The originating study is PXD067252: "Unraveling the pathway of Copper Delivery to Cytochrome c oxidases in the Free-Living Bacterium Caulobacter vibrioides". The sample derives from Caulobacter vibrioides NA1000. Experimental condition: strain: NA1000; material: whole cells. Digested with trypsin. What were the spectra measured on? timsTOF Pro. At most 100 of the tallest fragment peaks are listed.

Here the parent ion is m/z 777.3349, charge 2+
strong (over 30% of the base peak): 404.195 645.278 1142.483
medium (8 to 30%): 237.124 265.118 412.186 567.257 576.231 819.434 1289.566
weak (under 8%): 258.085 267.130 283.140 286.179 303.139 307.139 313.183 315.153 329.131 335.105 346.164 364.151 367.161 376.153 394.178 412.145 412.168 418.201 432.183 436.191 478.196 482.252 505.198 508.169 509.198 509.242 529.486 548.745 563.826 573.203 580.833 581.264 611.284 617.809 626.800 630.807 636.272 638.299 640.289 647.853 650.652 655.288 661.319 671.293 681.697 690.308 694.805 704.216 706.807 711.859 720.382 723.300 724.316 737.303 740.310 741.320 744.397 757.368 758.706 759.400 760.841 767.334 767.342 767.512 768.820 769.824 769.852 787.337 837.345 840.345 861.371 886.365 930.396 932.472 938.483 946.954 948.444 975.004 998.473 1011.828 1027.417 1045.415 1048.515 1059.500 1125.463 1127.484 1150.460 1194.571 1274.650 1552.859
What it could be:
1) TYFPDYEAYPC(+57.02)K: 0.99
Mass error: +0.5 ppm
Share of listed intensity explained: 64%
Cleavages seen: 9 of 11
From protein: prephenate dehydratase (CCNA_03028, A0A0H3CAK0)
Measured neutral mass: 1552.655 Da
Matched peaks:
m/z 237.124: a2
m/z 265.118: b2
m/z 307.139: y2
m/z 364.151: YEA internal
m/z 394.178: b3-18
m/z 404.195: y3
m/z 412.186: b3
m/z 509.242: b4
m/z 567.257: y4
m/z 576.231: PDYEA internal
m/z 636.272: y10-18^2
m/z 638.299: y5
m/z 645.278: y10^2
m/z 767.342: y6
m/z 768.820: precursor-17^2
m/z 787.337: b6
m/z 930.396: y7
m/z 1027.417: y8-18
m/z 1045.415: y8
m/z 1125.463: y9-17
m/z 1142.483: y9
m/z 1150.460: b9
m/z 1289.566: y10